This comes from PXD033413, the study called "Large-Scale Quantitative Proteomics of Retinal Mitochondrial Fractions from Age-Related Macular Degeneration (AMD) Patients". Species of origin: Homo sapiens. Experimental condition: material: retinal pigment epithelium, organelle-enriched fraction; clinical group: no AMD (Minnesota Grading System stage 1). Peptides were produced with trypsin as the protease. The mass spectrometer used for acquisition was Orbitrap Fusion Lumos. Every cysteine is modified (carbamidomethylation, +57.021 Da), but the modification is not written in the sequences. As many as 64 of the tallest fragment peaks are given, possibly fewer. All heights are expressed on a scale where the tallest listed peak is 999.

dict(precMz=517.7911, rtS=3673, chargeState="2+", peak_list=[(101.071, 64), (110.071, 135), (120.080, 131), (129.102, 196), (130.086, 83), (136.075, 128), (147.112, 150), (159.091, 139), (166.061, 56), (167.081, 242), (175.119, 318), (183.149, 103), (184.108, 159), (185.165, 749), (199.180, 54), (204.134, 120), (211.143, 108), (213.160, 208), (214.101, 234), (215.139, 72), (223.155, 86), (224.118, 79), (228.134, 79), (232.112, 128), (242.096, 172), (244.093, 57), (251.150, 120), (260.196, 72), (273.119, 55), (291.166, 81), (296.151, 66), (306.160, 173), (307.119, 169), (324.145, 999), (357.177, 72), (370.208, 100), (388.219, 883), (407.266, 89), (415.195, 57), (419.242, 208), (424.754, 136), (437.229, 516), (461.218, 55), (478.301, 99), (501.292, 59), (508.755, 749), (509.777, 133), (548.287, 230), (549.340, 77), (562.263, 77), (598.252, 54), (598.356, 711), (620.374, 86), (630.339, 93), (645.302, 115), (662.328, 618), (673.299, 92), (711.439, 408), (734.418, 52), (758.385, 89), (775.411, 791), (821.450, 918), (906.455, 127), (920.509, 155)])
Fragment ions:
147.11 y1 +K
204.13 y2 +G
291.17 y3 +S
388.22 y4 +P
598.36 y6 +PI
711.44 y7 +I
424.75 y8++ +H
324.15 b2 +WH
437.23 b3 +I
129.10 y1-H2O
130.09 y1-NH3
370.21 y4-H2O
296.15 a2
110.07 immonium H
159.09 immonium W
Candidate sequences:
  WHIPIPSGK, 0.99
Calculated mass: 1033.5709 Da
Error: -3.1 ppm
Bonds covered: 7 of 8
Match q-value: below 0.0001
Source protein: Transmembrane protein 87A (TMEM87A, Q8NBN3)
Location: 42-50
Observed mass: 1033.568 Da